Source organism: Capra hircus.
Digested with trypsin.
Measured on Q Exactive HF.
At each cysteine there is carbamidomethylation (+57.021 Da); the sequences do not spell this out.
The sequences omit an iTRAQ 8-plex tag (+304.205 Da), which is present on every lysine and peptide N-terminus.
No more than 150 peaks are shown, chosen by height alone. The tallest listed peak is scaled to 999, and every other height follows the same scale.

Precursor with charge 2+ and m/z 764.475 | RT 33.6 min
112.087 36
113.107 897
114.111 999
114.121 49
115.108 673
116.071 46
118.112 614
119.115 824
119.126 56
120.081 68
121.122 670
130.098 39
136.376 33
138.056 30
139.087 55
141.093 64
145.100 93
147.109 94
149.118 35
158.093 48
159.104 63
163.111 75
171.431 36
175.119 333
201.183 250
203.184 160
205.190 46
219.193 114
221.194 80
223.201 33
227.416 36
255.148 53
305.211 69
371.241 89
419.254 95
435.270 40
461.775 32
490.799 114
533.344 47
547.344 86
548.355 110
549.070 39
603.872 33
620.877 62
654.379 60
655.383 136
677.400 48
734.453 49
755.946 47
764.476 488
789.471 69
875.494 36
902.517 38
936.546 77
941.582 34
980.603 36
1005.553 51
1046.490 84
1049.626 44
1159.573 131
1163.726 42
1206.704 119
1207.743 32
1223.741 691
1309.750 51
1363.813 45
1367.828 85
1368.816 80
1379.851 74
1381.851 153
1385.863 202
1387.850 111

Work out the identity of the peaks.
175.119 y1, 435.270 y3, 548.355 y4, 677.400 y5, 419.254 b1, 980.603 b3, 547.344 b4²⁺, 620.877 b5²⁺, 158.093 y1-NH3, 764.476 prec²⁺, 112.087 immonium R-NH3, 305.211 whole tag, 113.107 reporter, 114.111 reporter, 114.121 reporter, 115.108 reporter, 118.112 reporter, 119.115 reporter, 121.122 reporter

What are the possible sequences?
1) NKEIFLR - 0.98